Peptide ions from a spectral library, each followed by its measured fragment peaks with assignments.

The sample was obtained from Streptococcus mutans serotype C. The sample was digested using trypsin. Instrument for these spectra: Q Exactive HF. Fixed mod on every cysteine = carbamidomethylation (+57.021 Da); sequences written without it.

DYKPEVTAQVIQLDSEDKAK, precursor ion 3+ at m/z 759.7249
173.092 6 TA internal
199.108 8 PE-CO internal
200.103 12 AQ internal
200.139 7 y2-H2O
218.149 11 y2
227.103 28 PE internal
242.150 17 IQ internal
244.129 8 DK internal
251.102 32 a2
279.098 6 b2
292.166 6 YK internal
301.150 10 TAQ internal
326.171 22 PEV internal
346.245 23 y3
400.220 10 VTAQ internal
408.201 9 b7-H2O 2+
417.206 6 b7 2+
427.225 9
443.719 19 b8-H2O 2+
447.136 6 DSED internal
452.724 6 b8 2+
461.276 16 y4
498.257 10 PEVTA internal
508.253 10 y9-H2O 2+
508.751 13 y9-NH3 2+
516.753 10 b9 2+
560.219 6
590.312 8 y5
626.315 30 PEVTAQ internal
633.288 6 b5
646.268 7
677.345 38 y6
707.355 6
725.381 22
732.357 29 b6
754.406 17
792.373 63 y7
806.402 6
815.391 12 b7-H2O
833.403 28 b7
853.485 13
870.393 7
887.433 13
904.441 23 b8
905.455 92 y8
927.477 6 y17-NH3 2+
935.993 19 y17 2+
936.491 27 y17 2+ M+1
998.478 8
1000.502 8
1015.497 26 y9-H2O
1016.493 62 y9-NH3
1032.499 59 b9
1033.510 100 y9
1113.548 6 b10-H2O
1129.583 6 y10-NH3
1131.568 39 b10
1146.599 74 y10
1244.647 9 b11
1245.668 28 y11
1356.687 6 y12-NH3
1373.731 13 y12
1444.751 7 y13
1545.832 7
Confidence: 99%

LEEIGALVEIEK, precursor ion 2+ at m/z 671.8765
102.056 9 imm(E)
110.071 11
129.102 40 y1-H2O
136.076 33
143.118 9
147.112 10 y1
175.117 8
197.128 13
215.139 99 a2
217.178 36
226.152 7
242.150 13 IGA internal
243.133 100 b2
258.200 7
341.216 10 GALV internal
372.174 49 b3
389.240 10 y3
470.258 14
518.280 25 y4
583.339 8
617.343 10 y5
687.356 30
858.497 62 y8
859.488 33
971.566 10 y9
1046.503 9
1100.612 13 y10
Confidence: 99%

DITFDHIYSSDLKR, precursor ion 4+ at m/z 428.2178
120.081 22 imm(F)
129.103 19
130.086 3
136.075 28 imm(Y)
141.103 5
156.102 7
173.130 4
175.120 20 y1
183.113 6
201.123 100 a2
201.144 5
208.652 14 y3 2+
208.953 5
216.313 26
221.128 23
229.119 6 b2
251.152 5 HI internal
253.092 21 DH internal
303.215 14 y2
303.649 7
348.630 4
366.177 6 DHI internal
400.160 5 FDH internal
416.299 14 y3
501.213 4 TFDH internal
513.249 5 FDHI internal
531.328 6 y4
614.293 4
617.309 4 y10 2+
618.359 12 y5
705.388 21 y6
868.449 31 y7
981.538 7 y8
Confidence: 99%

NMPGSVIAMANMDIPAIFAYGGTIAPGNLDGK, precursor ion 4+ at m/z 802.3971
224.103 4 PGS-H2O internal
242.113 4 PGS internal
246.090 14 b2
254.186 6
269.124 8 PGN internal
282.181 21 IPA internal
317.127 4 MAN internal
319.161 7 y3
323.171 7
341.181 8 PGSV internal
350.684 9 y7 2+
354.215 5
361.118 6 NMD internal
382.208 7 PGNL internal
401.256 5
429.250 8 PAIF internal
432.156 5 ANMD internal
432.245 4 y4
454.266 11 PGSVI internal
472.290 5
497.236 17 PGNLD internal
500.286 14 PAIFA internal
525.301 9 PGSVIA internal
568.268 5
572.266 5
586.265 6 b6
603.308 7 y6
656.340 10
663.350 7 PAIFAY internal
664.308 8
682.351 9 y7-H2O
683.336 8 y7-NH3
699.355 7 b7
700.361 100 y7
727.379 7
753.376 13
770.384 8 b8
771.398 60 y8
827.370 6
841.415 6
860.429 15
878.428 4
884.489 9 y9
885.469 5
901.424 6 b9
955.432 11 b10-NH3
972.466 8 b10
973.487 9
985.517 4
1042.555 9 y11
1043.544 5
1070.463 6
1081.552 5 y12-H2O
1087.488 18
1099.567 21 y12
1100.584 8
1200.572 13
1244.609 4
1262.638 8 y13
1332.571 6 b13
1333.600 9
1334.632 6
1368.661 6
1481.724 6
Confidence: 99%